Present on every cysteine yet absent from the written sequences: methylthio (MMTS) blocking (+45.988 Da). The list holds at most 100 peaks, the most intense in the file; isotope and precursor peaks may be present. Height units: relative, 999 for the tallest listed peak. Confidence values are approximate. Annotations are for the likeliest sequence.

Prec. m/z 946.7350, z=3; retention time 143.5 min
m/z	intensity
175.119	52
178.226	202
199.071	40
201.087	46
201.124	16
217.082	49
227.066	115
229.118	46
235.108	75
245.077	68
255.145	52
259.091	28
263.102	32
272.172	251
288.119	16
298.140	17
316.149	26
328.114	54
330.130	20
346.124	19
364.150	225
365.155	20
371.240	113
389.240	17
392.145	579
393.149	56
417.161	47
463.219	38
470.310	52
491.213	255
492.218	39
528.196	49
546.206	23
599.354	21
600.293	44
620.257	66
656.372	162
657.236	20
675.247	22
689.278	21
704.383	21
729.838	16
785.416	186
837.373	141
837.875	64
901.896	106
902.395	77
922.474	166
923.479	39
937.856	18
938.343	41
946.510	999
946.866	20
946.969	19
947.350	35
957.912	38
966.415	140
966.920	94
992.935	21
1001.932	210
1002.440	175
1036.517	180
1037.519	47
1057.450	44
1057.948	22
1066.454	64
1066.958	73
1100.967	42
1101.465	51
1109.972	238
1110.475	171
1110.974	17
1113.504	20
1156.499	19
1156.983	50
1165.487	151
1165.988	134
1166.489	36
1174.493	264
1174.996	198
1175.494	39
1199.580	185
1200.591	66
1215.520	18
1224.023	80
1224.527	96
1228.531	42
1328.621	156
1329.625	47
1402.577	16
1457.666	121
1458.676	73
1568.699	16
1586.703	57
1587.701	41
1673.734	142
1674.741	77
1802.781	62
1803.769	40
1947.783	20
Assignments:
  175.119 y(1)+ +R
  272.172 y(2)+ +P
  371.240 y(3)+ +V
  470.310 y(4)+ +V
  599.354 y(5)+ +E
  656.372 y(6)+ +G
  785.416 y(7)+ +E
  922.474 y(8)+ +H
  1036.517 y(9)+ +N
  1199.580 y(10)+ +Y
  600.293 y(10)++
  1328.621 y(11)+ +E
  1457.666 y(12)+ +E
  1586.703 y(13)+ +E
  1673.734 y(14)+ +S
  837.373 y(14)++
  1802.781 y(15)+ +E
  901.896 y(15)++
  966.415 y(16)++ +E
  1001.932 y(17)++ +A
  1066.454 y(18)++ +E
  1109.972 y(19)++ +S
  1174.493 y(20)++ +E
  1224.023 y(21)++ +V
  245.077 b(2)+ +[+42.0106]-SD
  392.145 b(3)+ +F
  491.213 b(4)+ +V
  620.257 b(5)+ +E
  255.145 y(2)-NH3+
  1568.699 y(13)-H2O+
  992.935 y(17)-H2O++
  1057.450 y(18)-H2O++
  1100.967 y(19)-H2O++
  1165.487 y(20)-H2O++
  1215.520 y(21)-NH3++
  227.066 b(2)-H2O+
  689.278 b(6)-H2O+
  217.082 a(2)+
  364.150 a(3)+
  463.219 a(4)+
  201.087 internal EA
  201.124 internal VE-CO
  229.118 internal VE
  235.108 internal DF-CO
  259.091 internal EE
  263.102 internal DF
  288.119 internal SEA
  298.140 internal VES-H2O
  316.149 internal VES
  328.114 internal ESE-H2O
  330.130 internal EAE
  346.124 internal ESE
  417.161 internal ESEA
  365.155 a(3)+ isotope
  393.149 b(3)+ isotope
  492.218 b(4)+ isotope
  837.875 y(14)++ isotope
  902.395 y(15)++ isotope
  923.479 y(8)+ isotope
  966.920 y(16)++ isotope
  1002.440 y(17)++ isotope
  1037.519 y(9)+ isotope
  1057.948 y(18)-H2O++ isotope
  1066.958 y(18)++ isotope
  1101.465 y(19)-H2O++ isotope
  1110.475 y(19)++ isotope
  1110.974 y(19)++ 2nd isotope
  1165.988 y(20)-H2O++ isotope
  1166.489 y(20)-H2O++ 2nd isotope
  1174.996 y(20)++ isotope
  1175.494 y(20)++ 2nd isotope
  1200.591 y(10)+ isotope
  1224.527 y(21)++ isotope
  1329.625 y(11)+ isotope
  1458.676 y(12)+ isotope
  1587.701 y(13)+ isotope
  1674.741 y(14)+ isotope
  1803.769 y(15)+ isotope
Possible identities:
1. [+42.0106]-SDFVESEAEESEEEYNHEGEVVPR	0.99
Chemical formula: C119H172N30O51
Error: +1.5 ppm
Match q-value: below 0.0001
Protein: Transcription elongation factor SPT6 (Supt6h, Q62383)
Residues: 2-25
Taxon: Mus musculus
Observed mass: 2837.183 Da
Order not fixed by the main ion series: S1-D2

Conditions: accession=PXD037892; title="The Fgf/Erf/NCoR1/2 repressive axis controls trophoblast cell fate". Organism: Mus musculus. Experimental condition: strain: TSGFP trophoblast stem cell line; material: trophoblast stem cells; genotype: Tbl1x-3xFlag overexpression; treatment: PD0325901; dose: 3 µM; extract: anti-FLAG co-immunoprecipitation of nuclear extract, on-bead digest; method: Orbitrap Fusion Lumos. Digestion: trypsin. The method of fragmentation was HCD.